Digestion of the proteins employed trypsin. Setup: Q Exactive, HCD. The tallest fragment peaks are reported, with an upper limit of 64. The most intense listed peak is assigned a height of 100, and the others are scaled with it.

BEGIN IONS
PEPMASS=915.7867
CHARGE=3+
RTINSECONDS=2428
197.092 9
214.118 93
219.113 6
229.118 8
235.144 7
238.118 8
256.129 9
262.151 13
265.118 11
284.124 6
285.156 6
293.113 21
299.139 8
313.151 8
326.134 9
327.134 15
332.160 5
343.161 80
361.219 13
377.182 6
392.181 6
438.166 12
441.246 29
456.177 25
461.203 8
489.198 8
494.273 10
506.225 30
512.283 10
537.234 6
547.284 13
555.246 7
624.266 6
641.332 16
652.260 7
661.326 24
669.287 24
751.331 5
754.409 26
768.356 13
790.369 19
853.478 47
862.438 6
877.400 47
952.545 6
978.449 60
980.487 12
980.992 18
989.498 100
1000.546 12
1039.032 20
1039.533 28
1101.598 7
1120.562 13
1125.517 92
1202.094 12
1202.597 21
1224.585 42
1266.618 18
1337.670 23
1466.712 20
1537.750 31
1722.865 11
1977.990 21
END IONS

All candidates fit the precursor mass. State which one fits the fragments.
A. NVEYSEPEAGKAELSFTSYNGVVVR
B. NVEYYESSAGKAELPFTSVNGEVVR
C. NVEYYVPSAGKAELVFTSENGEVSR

C: NVEYYVPSAGKAELVFTSENGEVSR.

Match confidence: confident, 99%
Fragment matches:
197.092: b2-NH3
214.118: b2
229.118: int. VE
238.118: int. PSA-H2O
256.129: int. PSA
262.151: y2
265.118: int. EY-CO
293.113: int. EY
299.139: int. YY-CO
313.151: int. PSAG
326.134: b3-NH3
327.134: int. YY
343.161: b3
361.219: y3
392.181: int. VEY
438.166: int. EYY-H2O
441.246: int. PSAGK
456.177: int. EYY
489.198: b4-NH3
506.225: b4
512.283: int. PSAGKA
547.284: y5
555.246: int. VEYY
652.260: b5-NH3
661.326: y6
669.287: b5
751.331: b6-NH3
768.356: b6
790.369: y7
877.400: y8
978.449: y9
980.487: y19-H2O 2+
980.992: y19-NH3 2+
989.498: y19 2+
1039.032: y20 2+
1039.533: y20 2+ isotope
1120.562: y21 2+
1125.517: y10
1202.094: y22 2+
1202.597: y22 2+ isotope
1224.585: y11
1266.618: y23 2+
1337.670: y12
1466.712: y13
1537.750: y14
1722.865: y16
1977.990: y19